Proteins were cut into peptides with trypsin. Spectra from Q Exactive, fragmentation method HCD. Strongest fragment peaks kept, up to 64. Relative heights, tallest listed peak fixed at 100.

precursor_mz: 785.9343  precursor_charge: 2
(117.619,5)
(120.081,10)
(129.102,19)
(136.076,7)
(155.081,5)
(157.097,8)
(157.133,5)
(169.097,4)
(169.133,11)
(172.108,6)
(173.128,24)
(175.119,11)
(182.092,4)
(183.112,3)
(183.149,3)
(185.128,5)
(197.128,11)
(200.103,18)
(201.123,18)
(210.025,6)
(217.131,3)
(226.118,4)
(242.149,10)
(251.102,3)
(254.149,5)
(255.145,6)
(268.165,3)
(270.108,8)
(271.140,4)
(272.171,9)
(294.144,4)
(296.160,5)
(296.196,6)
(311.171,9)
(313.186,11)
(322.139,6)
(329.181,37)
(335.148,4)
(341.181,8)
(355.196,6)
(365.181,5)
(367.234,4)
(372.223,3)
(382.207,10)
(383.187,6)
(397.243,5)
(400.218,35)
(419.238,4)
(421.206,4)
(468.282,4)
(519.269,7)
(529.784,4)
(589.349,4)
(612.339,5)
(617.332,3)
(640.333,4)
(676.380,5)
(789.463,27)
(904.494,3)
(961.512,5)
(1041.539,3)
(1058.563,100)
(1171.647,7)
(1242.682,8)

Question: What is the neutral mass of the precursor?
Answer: In daltons, 1569.854, from (m/z − 1.00728) × 2.

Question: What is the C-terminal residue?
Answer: That is arginine (R).

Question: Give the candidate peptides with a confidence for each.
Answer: SLQALPGDLSGLFPR
Certainty: firm

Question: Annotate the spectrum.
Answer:
- y10, 1058.563
- b3, 329.181
- b4, 400.218
- y7, 789.463
- a2, 173.128
- b2, 201.123
- int. QA, 200.103
- int. LQA, 313.186
- y1, 175.119
- b4-H2O, 382.207
- imm F, 120.081
- int. LQ, 242.149
- b3-H2O, 311.171
- y2, 272.171
- int. PGD, 270.108
- y12, 1242.682
- y11, 1171.647
- int. QA-CO, 172.108
- y2-NH3, 255.145
- y6, 676.380
- int. AL-CO, 157.133
- y9, 961.512
- int. AL, 185.128
- int. PG, 155.081
- y3, 419.238
- y5, 589.349
- y10 2+, 529.784
- y10-NH3, 1041.539
- b2-H2O, 183.112
- int. LPG, 268.165
- y8, 904.494
- a4, 372.223

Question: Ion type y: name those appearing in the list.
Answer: y1, y2, y3, y5, y6, y7, y8, y9, y10, y11 and y12.

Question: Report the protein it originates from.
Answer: Vasorin (VASN, Q6EMK4), residues 275 to 289.